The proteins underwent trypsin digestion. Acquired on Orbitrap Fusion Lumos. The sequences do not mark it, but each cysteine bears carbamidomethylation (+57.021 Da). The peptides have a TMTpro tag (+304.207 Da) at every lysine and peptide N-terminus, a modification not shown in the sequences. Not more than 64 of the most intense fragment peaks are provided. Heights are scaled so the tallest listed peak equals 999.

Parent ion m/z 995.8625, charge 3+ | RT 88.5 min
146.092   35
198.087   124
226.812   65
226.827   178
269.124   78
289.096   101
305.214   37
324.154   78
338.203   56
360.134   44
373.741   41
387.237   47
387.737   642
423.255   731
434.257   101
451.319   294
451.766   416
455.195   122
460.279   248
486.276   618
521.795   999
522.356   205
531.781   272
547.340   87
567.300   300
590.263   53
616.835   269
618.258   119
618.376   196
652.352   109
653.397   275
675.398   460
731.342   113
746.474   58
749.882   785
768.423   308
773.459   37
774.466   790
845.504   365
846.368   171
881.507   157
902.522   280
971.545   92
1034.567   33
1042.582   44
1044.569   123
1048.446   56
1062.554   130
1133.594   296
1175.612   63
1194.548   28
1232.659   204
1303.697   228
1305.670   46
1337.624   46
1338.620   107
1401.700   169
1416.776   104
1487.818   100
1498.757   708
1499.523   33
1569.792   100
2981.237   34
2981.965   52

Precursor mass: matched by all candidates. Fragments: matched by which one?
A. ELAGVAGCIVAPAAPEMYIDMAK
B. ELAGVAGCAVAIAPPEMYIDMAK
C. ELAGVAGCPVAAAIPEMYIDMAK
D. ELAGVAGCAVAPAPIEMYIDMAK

(B)
b and y ions matched in the spectrum: 16 for A, 24 for B, 16 for C and 18 for D.

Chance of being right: 0.99
Ions assigned:
m/z 451.319: y1 +K
m/z 522.356: y2 +A
m/z 653.397: y3 +M
m/z 768.423: y4 +D
m/z 881.507: y5 +I
m/z 1044.569: y6 +Y
m/z 1175.612: y7 +M
m/z 1401.700: y9 +PE
m/z 1498.757: y10 +P
m/z 749.882: y10++
m/z 1569.792: y11 +A
m/z 434.257: b1 +E
m/z 547.340: b2 +L
m/z 618.376: b3 +A
m/z 675.398: b4 +G
m/z 774.466: b5 +V
m/z 845.504: b6 +A
m/z 902.522: b7 +G
m/z 1062.554: b8 +C
m/z 1133.594: b9 +A
m/z 1232.659: b10 +V
m/z 1303.697: b11 +A
m/z 1416.776: b12 +I
m/z 1487.818: b13 +A
m/z 746.474: a5
m/z 1034.567: a8
m/z 289.096: internal AGC
m/z 324.154: internal PPE
m/z 360.134: internal AGCA
m/z 455.195: internal PPEM
m/z 618.258: internal PPEMY
m/z 731.342: internal PPEMYI
m/z 305.214: whole tag